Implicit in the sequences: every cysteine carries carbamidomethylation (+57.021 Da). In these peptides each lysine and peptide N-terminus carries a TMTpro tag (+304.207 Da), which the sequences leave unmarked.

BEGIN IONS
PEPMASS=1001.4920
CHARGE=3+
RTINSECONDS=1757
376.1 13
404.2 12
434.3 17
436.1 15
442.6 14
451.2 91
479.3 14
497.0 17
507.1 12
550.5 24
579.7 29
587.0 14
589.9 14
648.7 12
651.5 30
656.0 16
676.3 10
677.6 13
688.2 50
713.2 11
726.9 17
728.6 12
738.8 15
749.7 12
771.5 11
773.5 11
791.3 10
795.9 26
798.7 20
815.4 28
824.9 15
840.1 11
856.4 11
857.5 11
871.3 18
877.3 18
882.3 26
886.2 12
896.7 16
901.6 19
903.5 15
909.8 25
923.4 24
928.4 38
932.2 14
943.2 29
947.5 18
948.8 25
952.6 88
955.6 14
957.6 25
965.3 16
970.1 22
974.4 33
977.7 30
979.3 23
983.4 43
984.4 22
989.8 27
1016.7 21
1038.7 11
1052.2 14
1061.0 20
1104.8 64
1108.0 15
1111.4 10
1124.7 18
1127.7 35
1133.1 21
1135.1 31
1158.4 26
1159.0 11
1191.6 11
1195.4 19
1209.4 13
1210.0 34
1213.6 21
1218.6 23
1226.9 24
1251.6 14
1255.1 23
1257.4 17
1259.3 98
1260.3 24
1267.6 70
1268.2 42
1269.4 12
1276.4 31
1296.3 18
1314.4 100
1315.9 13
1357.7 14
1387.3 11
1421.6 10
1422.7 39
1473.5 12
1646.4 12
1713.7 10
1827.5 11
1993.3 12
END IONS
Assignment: APNTPASGANGDGSM[+15.9949]S[+27.9949]QTQSGSTVK
Estimated probability: 35%
Not ruled out: APNTPASGANGDGSM[+15.9949]SQT[+27.9949]QSGSTVK (confidence 20%); APNTPAS[+27.9949]GANGDGSM[+15.9949]SQTQSGSTVK (confidence 10%); APNTPASGANGDGS[+27.9949]M[+15.9949]SQTQSGSTVK (confidence 5%)
Same sequence; the site is what is uncertain.
Fragment annotation (first sequence): 376.1: b1; 451.2: y1; 550.5: y2; 587.0: b3; 651.5: y3; 688.2: b4; 824.9: b15^2; 856.4: b6; 882.3: y6 or b16^2; 909.8: y15^2; 943.2: b7; 983.4: b8-NH3; 984.4: b8-NH3 iso1; 1061.0: b19^2; 1104.8: b20^2; 1111.4: y8; 1133.1: b21^2; 1158.4: y21^2; 1226.9: b23^2; 1267.6: b24-H2O^2; 1276.4: b24^2; 1314.4: y24^2; 1357.7: b12

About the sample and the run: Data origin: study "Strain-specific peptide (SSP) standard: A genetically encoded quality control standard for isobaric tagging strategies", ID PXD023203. Source species: Mus musculus. Conditions of this sample: material: liver; mixed channels: liver from 8 mouse strains (129S1/SvImJ, A/J, C57BL/6J, CAST/EiJ, NOD/ShiLtJ, NZO/HlLtJ, PWK/PhJ, WSB/EiJ). Enzyme: trypsin. Spectra were recorded on Orbitrap Eclipse using CID fragmentation. Low-resolution MS/MS; allow 0.5 m/z on fragment masses.